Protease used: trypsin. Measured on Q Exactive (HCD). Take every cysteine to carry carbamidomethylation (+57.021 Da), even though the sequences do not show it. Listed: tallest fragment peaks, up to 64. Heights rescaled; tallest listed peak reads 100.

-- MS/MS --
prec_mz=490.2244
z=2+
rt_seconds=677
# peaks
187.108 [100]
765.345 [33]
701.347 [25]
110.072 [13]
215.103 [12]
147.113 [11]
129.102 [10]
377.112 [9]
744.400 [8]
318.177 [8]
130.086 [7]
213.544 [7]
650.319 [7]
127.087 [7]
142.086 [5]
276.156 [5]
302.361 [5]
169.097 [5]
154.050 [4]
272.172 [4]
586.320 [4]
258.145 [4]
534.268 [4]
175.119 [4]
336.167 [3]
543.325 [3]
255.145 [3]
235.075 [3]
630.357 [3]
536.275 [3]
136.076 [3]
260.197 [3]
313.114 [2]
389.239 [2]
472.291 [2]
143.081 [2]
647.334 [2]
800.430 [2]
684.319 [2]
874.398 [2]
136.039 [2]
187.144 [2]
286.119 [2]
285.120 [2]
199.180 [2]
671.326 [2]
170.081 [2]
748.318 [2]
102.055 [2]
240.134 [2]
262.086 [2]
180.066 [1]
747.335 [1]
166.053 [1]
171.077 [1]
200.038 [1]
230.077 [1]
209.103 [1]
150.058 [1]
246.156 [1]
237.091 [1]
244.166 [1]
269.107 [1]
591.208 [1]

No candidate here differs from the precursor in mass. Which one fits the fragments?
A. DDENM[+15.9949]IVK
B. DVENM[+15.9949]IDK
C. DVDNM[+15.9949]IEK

C
b and y ions matched to peaks: 1 for A, 3 for B and 8 for C.

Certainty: 0.99
Peak annotations:
| m/z | ion |
|---|---|
| 147.113 | y1+ |
| 276.156 | y2+ |
| 389.239 | y3+ |
| 536.275 | y4+ |
| 650.319 | y5+ |
| 765.345 | y6+ |
| 215.103 | b2+ |
| 591.208 | b5+ |
| 129.102 | y1-H2O+ |
| 130.086 | y1-NH3+ |
| 258.145 | y2-H2O+ |
| 586.320 | y5-CH4SO+ |
| 701.347 | y6-CH4SO+ |
| 747.335 | y6-H2O+ |
| 748.318 | y6-NH3+ |
| 187.108 | a2+ |
| 230.077 | int. DN |
| 262.086 | int. NM[+15.9949] |
| 377.112 | int. DNM[+15.9949] |
| 102.055 | E immonium |